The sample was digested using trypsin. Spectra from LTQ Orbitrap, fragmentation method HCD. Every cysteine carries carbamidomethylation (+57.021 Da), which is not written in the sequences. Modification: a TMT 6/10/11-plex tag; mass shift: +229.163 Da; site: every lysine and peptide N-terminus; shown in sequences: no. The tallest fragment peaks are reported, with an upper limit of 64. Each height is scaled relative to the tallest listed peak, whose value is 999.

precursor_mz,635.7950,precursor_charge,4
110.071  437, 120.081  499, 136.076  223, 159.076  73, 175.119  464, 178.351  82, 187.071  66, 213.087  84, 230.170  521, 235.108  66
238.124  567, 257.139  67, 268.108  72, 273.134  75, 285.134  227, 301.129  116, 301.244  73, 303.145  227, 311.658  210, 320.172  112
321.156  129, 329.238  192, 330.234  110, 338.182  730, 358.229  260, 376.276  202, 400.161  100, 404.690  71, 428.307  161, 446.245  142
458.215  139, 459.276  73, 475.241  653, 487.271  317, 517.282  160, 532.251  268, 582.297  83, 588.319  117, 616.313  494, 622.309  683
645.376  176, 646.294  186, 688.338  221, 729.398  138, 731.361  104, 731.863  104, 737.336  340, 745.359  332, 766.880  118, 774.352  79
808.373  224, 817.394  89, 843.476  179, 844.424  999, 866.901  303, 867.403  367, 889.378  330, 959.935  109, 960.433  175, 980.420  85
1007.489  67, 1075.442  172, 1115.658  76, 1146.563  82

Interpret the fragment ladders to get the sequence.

Precursor (4+) at m/z 635.7950: neutral mass 2539.151 Da.

The y ladder begins at 19.018 (water plus a proton) and is read from the C-terminus:
y1 175.119: +156.101 = R
y2 338.182: +163.063 = Y
y3 475.241: +137.059 = H
y4 622.309: +147.068 = F
y5 737.336: +115.027 = D
y6 808.373: +71.037 = A
y8 980.420: +172.047 = a mass that would fit D + G
Remaining mass between the last y ion and MH+: 1559.74 = a gap (residues unknown)

b ladder (N-terminus first), start = proton (1.007):
b1 358.229: +357.222 = Q with the terminal +229.16
b2 487.271: +129.042 = E
b3 616.313: +129.042 = E
b4 729.398: +113.085 = L/I
b5 844.424: +115.026 = D
b6 1007.489: +163.065 = Y

Given the precursor mass, the b ion at 1007.489 and the y ion at 980.420 break bonds that are 553.26 apart: a gap (residues unknown)

Putting the steps together: QEELDY[553.26][172.047]ADFHYR. This is not a full sequence. Any L could be I.

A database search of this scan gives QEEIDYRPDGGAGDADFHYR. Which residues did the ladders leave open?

553.26: RPDGGA, 553.261 by calculation
172.047: GD, 172.048 by calculation
Whole peptide: calculated 2539.157 Da, measured 2539.151.

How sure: 99%
Identified fragments:
175.12 y1
338.18 y2
475.24 y3
238.12 y3++
622.31 y4
311.66 y4++
737.34 y5
808.37 y6
404.69 y6++
980.42 y8
358.23 b1
487.27 b2
616.31 b3
729.40 b4
844.42 b5
1007.49 b6
582.30 b7++
688.34 b9++
745.36 b11++
866.90 b14++
959.94 b16++
320.17 y2-H2O
321.16 y2-NH3
458.22 y3-NH3
303.15 y4-NH3++
1146.56 b7-NH3
330.23 a1
459.28 a2
588.32 a3
159.08 int. DA-CO
187.07 int. DA
213.09 int. PD
257.14 int. FH-CO
273.13 int. HY-CO
285.13 int. FH
301.13 int. HY
400.16 int. DFH
532.25 int. DYRP
110.07 H immonium
120.08 F immonium
136.08 Y immonium
230.17 whole tag
867.40 b14++ isotope
960.43 b16++ isotope